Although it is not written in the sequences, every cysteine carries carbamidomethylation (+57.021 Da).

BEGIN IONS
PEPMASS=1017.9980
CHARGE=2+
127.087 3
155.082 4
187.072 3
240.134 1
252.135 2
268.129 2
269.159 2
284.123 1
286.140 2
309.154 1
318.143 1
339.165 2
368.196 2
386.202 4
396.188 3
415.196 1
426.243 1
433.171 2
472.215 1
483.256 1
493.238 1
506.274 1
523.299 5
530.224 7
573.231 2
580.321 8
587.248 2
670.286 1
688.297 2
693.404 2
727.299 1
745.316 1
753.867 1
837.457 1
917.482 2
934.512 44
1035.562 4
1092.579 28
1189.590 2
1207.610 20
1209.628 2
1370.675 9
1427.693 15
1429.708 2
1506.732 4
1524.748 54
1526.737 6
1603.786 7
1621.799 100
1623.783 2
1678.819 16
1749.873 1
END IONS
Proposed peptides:
1) EGVAGPPGYDGTPGSLGPPGPR (confidence 0.99)
Formula: C89H135N25O30
Calculated monoisotopic mass: 2033.9807 Da
Mass error: +0.4 ppm
Matched intensity: 92%
Bond coverage: 16 of 21
Species: Trichoplusia ni
Neutral mass: 2033.981 Da
Marked peaks: internal GP-CO 127.087, internal GP 155.082, b2 187.072, internal GPP 252.135, b3-H2O 268.129, b3 286.140, internal GPPG 309.154, internal PGY 318.143, b4-H2O 339.165, b5-H2O 396.188, internal PPGY 415.196, y4 426.243, internal PGYD 433.171, b6-H2O 493.238, y5-NH3 506.274, y5 523.299, internal PPGYD 530.224, y6 580.321, internal PPGYDG 587.248, y7 693.404, y16-H2O++ 753.867, y9 837.457, y10-NH3 917.482, y10 934.512, y11 1035.562, y12 1092.579, y13-H2O 1189.590, y13 1207.610, y14 1370.675, y15 1427.693, y16-H2O 1506.732, y16 1524.748, y17-H2O 1603.786, y17 1621.799, y18 1678.819, y19 1749.873

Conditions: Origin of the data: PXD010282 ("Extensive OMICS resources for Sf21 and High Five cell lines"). Species listed for the study: Spodoptera frugiperda and Trichoplusia ni. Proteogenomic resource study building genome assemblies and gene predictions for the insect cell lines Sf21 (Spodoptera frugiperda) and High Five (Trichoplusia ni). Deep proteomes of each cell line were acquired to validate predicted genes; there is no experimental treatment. For digestion, trypsin was used. Multiply charged fragments may be listed at their singly charged m/z, since the data were charge-deconvoluted.